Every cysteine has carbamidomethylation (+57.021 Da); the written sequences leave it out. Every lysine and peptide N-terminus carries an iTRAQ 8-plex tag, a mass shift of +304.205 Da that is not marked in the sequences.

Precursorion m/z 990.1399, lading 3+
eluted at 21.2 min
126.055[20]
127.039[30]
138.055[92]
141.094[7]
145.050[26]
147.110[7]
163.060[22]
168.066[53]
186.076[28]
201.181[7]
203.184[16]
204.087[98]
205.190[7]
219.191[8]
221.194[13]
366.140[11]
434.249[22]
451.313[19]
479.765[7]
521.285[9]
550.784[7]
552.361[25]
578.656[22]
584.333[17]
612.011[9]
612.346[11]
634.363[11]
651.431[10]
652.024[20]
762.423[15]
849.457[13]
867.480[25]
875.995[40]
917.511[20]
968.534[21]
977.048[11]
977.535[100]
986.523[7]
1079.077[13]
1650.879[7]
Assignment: ESLQSHN(HexNAc2Hex5)VTK picked at isotope +1
Assignment confidence: 90%
Elemental formula: C107[13C]14H203N23[15N]2O59 | Calculated mass: 2966.4063 Da | Intensity explained: 67% | Bond coverage: 9 of 9 | Protein match: Triadin (TRDN, A0A4X1TLS9) | Taxon: Sus scrofa | Neutral mass: 2967.398 Da (M+1 peak)
Marked peaks: 451.313 = y1 | 552.361 = y2 | 651.431 = y3 | 434.249 = b1 | 521.285 = b2 | 634.363 = b3 | 762.423 = b4 | 849.457 = b5 | 986.523 = b6 | 550.784 = b7^2 | 138.055 = ox HexNAc fragment | 168.066 = ox HexNAc-2H2O | 186.076 = ox HexNAc-H2O | 204.087 = ox HexNAc | 366.140 = ox HexHexNAc | 584.333 = Y0^3 | 652.024 = Y1^3 | 875.995 = Y0^2 | 977.535 = Y1^2 | 1079.077 = Y2^2

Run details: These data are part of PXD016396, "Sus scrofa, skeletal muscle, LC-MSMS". The specimen is from Sus scrofa domesticus. Sample details: run type: fraction series; strain: Duroc x Landrace x Large White crossbred; material: longissimus dorsi skeletal muscle; multiplexed diets: control (1.31% lysine), lysine deficiency (0.83% lysine), lysine rescue, pooled reference; fraction: 10. Proteins were digested with trypsin. Spectra from Orbitrap Fusion, fragmentation method HCD.